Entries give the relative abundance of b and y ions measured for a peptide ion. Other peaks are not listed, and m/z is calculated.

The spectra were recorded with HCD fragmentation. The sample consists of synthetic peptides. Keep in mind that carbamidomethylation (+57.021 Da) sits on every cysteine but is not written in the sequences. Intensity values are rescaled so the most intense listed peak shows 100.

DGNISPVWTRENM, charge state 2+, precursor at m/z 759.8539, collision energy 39
1032.493: 100 y8
287.099: 90 b3
1119.525: 56 y9
836.372: 36 y6
650.293: 31 y5
173.056: 29 b2
935.440: 11 y7
549.245: 10 y4
400.183: 6 b4
150.058: 6 y1
1232.609: 5 y10
487.215: 5 b5
970.463: 3 b9
264.101: 2 y2

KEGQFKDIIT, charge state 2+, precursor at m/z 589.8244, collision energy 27
530.295: 100 b9(2+)
473.753: 57 b8(2+)
946.499: 49 b8
233.150: 18 y2
833.415: 16 b7
718.388: 13 b6
417.211: 10 b7(2+)
1059.583: 10 b9
921.504: 10 y8
1050.547: 9 y9
120.066: 7 y1
589.356: 5 y5
443.225: 4 b4
736.424: 4 y6
258.145: 3 b2
346.234: 1 y3
315.166: 1 b3

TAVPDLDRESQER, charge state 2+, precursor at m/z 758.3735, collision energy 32
516.757: 100 y8(2+)
175.119: 66 y1
402.702: 53 y6(2+)
622.797: 49 y10(2+)
173.092: 47 b2
1341.628: 23 b12
672.331: 14 y11(2+)
519.252: 12 y4
804.396: 10 y6
1244.587: 8 y10
460.215: 8 y7(2+)
997.495: 8 b9
272.160: 7 b3
304.162: 7 y2
648.295: 6 y5

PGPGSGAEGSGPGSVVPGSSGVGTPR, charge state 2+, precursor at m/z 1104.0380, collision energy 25
914.469: 100 y10
1293.607: 42 b16
1027.001: 33 y24(2+)
653.289: 19 b8
1013.537: 16 y11
272.172: 10 y2
1055.512: 10 y25(2+)
1353.712: 10 y15
1194.539: 9 b15
1554.787: 9 y18
1410.734: 8 y16
430.241: 8 y4
797.342: 7 b10
524.246: 6 b7
854.364: 5 b11
1112.606: 4 y12
396.188: 4 b5
817.416: 3 y9
673.363: 3 y7
1497.766: 3 y17
1199.638: 3 y13
586.331: 3 y6
710.310: 3 b9
309.156: 3 b4
1683.830: 3 y19
760.395: 2 y8
453.209: 2 b6
373.219: 2 y3
155.081: 2 b2